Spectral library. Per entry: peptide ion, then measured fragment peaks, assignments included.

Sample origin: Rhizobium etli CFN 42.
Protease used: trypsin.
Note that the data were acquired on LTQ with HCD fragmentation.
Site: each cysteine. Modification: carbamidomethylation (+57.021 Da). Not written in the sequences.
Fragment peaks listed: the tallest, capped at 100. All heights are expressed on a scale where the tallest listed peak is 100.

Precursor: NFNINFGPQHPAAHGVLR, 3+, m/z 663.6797
> 110.0716 12 (H immonium)
> 120.0811 25 (F immonium)
> 129.1105 11
> 130.0655 6
> 136.0761 11
> 175.0870 6
> 175.1195 22 (y1)
> 178.2601 40
> 178.2699 15
> 183.1497 38
> 185.1289 7
> 200.1400 14 (NI-CO internal)
> 211.1445 22
> 217.0976 12
> 227.1032 12
> 228.1348 11 (NI internal)
> 234.1243 69 (a2)
> 242.1506 10
> 245.0922 9 (b2-NH3)
> 262.1192 61 (b2)
> 277.1188 4
> 282.1819 21
> 288.2039 5 (y2)
> 298.1400 10
> 313.2244 7
> 327.2039 5
> 341.2198 6
> 342.1781 5 (NIN internal)
> 359.1354 9 (b3-NH3)
> 365.2192 7
> 376.1622 23 (b3)
> 383.2300 10
> 392.2051 7
> 410.7451 9 (y8++)
> 420.1996 6 (GPQH internal)
> 444.2256 5
> 444.2933 9 (y4)
> 463.2202 27
> 470.2755 5
> 478.3039 6
> 479.2726 10 (y9++)
> 489.2489 9 (b4)
> 503.2596 7
> 567.2692 4
> 581.3540 9 (y5)
> 591.8303 19 (y11++)
> 620.3405 48 (y12++)
> 632.3026 11
> 632.3878 10
> 646.3900 5
> 652.3922 6 (y6)
> 681.3115 6
> 693.8742 36 (y13++)
> 708.2946 7
> 723.4279 4 (y7)
> 733.8702 4
> 734.3755 5
> 742.3855 11 (y14-NH3++)
> 742.4237 6
> 743.4269 26
> 745.3791 10
> 750.3543 5 (b6)
> 750.8958 55 (y14++)
> 755.8898 11
> 756.3851 14
> 761.4172 8
> 782.5084 6
> 807.3629 5
> 807.4377 29 (y15++)
> 812.4307 11
> 814.4683 8
> 815.4661 10
> 820.4802 100 (y8)
> 825.3754 9
> 832.4161 39
> 847.4279 6
> 855.9487 11 (y16-NH3++)
> 864.4611 45 (y16++)
> 869.9455 7
> 884.4967 7
> 885.4986 21
> 886.5014 23
> 895.5961 5
> 908.4402 4
> 934.9756 5
> 942.9882 13
> 943.4835 22
> 945.5032 19
> 957.5392 22 (y9)
> 984.5664 21
> 985.5720 32
> 1003.5220 11
> 1046.5509 24
> 1050.4819 5
> 1099.5775 5
> 1117.5870 71
> 1166.5837 6
> 1182.6538 11 (y11)
> 1230.6725 11
> 1239.6726 12 (y12)
Reliability: confident, 99%